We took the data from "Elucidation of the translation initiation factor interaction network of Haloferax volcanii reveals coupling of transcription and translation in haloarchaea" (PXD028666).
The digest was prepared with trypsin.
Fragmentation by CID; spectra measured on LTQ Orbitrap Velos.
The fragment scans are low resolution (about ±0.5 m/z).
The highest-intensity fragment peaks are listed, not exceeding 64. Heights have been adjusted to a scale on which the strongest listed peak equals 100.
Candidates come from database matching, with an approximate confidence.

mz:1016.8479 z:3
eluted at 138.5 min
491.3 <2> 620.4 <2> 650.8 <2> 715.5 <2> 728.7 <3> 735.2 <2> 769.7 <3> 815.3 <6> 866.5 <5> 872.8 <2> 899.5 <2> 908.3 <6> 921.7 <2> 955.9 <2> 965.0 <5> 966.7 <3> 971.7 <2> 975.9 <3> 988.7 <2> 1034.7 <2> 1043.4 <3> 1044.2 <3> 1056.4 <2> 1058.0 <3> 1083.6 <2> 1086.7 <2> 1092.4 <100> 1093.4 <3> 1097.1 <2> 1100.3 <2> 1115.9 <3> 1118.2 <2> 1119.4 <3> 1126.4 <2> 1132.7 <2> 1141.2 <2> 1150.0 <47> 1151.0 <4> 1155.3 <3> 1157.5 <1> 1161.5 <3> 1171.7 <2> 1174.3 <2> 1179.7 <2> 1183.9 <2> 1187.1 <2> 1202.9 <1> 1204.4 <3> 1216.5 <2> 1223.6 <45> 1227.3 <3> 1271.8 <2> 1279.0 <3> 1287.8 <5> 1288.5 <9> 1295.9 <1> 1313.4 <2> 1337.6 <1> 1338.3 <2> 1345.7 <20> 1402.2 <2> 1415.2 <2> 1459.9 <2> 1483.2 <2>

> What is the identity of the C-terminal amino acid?
Arginine, written R.

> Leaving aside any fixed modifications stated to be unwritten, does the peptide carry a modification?
No modifications to list.

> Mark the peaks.
1092.4  y21++
1150.0  y22++
1223.6  y23++
1345.7  y25++
908.3  y17++
815.3  y15++
1287.8  y24++
769.7  y6+

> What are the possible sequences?
- MDIDEFDPSAIADVTEGLTGSDLRLVLR (99%)

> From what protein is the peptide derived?
ATP-binding protein (JK351_12610, A0A8T5CEP5), residues 367 to 394 (other genes whose proteins hold it: 1).

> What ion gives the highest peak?
It is y21++ at m/z 1092.4: the last 21 residues (PSAIADVTEGLTGSDLRLVLR), charge 2+.

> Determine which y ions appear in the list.
y6, y15, y17, y21, y22, y23, y24 and y25.